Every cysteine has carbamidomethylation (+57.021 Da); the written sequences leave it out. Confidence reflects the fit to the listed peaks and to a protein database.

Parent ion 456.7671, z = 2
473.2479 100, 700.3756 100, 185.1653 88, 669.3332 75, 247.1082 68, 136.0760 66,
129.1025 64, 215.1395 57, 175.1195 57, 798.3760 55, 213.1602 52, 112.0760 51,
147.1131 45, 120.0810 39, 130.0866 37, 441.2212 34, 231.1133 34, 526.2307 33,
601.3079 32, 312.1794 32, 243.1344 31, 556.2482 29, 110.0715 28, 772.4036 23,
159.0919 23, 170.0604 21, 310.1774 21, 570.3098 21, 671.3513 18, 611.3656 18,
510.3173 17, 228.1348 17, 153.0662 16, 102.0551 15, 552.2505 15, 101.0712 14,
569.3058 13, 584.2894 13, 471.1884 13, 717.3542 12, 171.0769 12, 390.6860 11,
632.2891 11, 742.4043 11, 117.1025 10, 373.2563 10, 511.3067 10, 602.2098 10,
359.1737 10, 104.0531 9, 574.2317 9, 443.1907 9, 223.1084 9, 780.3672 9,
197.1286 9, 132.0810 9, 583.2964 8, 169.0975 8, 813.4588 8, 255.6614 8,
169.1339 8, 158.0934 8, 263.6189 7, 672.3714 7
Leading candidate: VIVQPSNR
Probability: 99%
Alternative assignments: none in contention
Theoretical neutral mass: 911.5189 Da | Intensity explained: 27% | Protein: Saccharopine dehydrogenase (NAD(+), L-glutamate-forming) (A0A8R1WK16) | Stretches of unproven order: P5-N7
Interpreted peaks:
175.1195 y1
473.2479 y4
601.3079 y5
700.3756 y6
813.4588 y7
213.1602 b2
158.0934 y1-NH3
583.2964 y5-H2O
185.1653 a2
101.0712 immonium Q

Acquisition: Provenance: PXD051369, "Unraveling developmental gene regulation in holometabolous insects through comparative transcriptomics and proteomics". The sample was taken from Bombyx mori. Sample conditions: material: whole animal; time: pupa, day 3 post-pupation; stage: pupa. Digestion protease: trypsin. The spectra come from Orbitrap Exploris 480, and fragmentation was by HCD.